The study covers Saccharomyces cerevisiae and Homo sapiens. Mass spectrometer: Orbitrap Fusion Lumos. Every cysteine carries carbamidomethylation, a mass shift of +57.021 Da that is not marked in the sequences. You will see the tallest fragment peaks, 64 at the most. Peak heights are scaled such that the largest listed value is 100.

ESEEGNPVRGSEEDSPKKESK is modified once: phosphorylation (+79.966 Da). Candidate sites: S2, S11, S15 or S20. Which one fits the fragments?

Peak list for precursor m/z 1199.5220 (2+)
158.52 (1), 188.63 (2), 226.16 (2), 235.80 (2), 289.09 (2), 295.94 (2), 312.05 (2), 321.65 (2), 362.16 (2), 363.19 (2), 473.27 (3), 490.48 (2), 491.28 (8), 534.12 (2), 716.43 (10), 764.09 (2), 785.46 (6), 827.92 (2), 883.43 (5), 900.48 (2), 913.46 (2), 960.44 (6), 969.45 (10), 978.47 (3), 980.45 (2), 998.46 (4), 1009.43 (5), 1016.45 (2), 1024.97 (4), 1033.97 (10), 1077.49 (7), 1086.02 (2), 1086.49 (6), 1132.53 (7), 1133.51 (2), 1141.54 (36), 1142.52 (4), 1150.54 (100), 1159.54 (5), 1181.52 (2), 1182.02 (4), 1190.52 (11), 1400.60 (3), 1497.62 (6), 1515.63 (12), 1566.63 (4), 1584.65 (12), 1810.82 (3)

The modification is on S15: ESEEGNPVRGSEEDS(+79.97)PKKESK. Checked against y7 at 883.43, b11 at 1142.52 and b14 at 1515.63: S15 fits, no fit for S11. Supporting ion data: y3 at 363.19, y4 at 491.28 and y6 at 716.43. Fit: S15, not S20. Take y7 at 883.43, b9 at 998.46 and b14 at 1515.63: this evidence fits S15 and not S2.

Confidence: 0.99
Fragment ions:
226.16,internal-PK
363.19,y3
473.27,y4-H2O
491.28,y4
716.43,y6
785.46,y7-H3PO4
827.92,y15-H3PO4(2+)
883.43,y7
900.48,y8-H3PO4
913.46,y17-H3PO4(2+)
969.45,b18-H3PO4(2+)
980.45,b9-H2O
998.46,b9
1009.43,b18-H2O(2+)
1033.97,b19-H3PO4(2+)
1077.49,b20-H3PO4(2+)
1086.02,y20-H3PO4(2+)
1142.52,b11
1150.54,prec-H3PO4(2+)
1190.52,prec-H2O(2+)
1400.60,b13
1497.62,b14-H2O
1515.63,b14
1584.65,b15-H3PO4